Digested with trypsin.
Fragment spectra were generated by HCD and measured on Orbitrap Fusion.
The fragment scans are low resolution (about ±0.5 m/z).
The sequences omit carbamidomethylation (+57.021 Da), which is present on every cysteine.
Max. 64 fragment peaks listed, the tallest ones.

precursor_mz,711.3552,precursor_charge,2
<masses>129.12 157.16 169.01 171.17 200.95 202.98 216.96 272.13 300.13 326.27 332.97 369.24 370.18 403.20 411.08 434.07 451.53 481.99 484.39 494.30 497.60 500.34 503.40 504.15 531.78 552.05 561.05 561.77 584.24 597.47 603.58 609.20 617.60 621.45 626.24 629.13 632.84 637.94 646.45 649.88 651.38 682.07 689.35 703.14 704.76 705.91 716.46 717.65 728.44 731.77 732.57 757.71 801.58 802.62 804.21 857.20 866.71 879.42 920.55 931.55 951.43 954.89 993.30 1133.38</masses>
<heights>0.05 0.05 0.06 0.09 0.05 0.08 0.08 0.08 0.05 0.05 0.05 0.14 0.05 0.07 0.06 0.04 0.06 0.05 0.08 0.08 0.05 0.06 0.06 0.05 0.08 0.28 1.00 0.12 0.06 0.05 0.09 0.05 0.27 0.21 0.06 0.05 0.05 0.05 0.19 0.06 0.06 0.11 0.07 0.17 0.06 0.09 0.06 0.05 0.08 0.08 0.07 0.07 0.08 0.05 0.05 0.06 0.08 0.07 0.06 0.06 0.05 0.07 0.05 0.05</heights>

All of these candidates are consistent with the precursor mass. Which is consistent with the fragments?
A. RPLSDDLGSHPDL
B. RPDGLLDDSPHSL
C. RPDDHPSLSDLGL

(C)
For the b and y ions, the match counts are 3 for A, 3 for B and 11 for C.

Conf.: near certain
What each peak is:
  171.17 y(2)-H2O
  369.24 b(3)
  370.18 b(3) 13C
  484.39 b(4)
  552.05 b(10)-H2O++
  561.05 b(10)++
  617.60 y(6) or b(11)++
  621.45 b(5)
  801.58 y(8)
  920.55 y(9)-H2O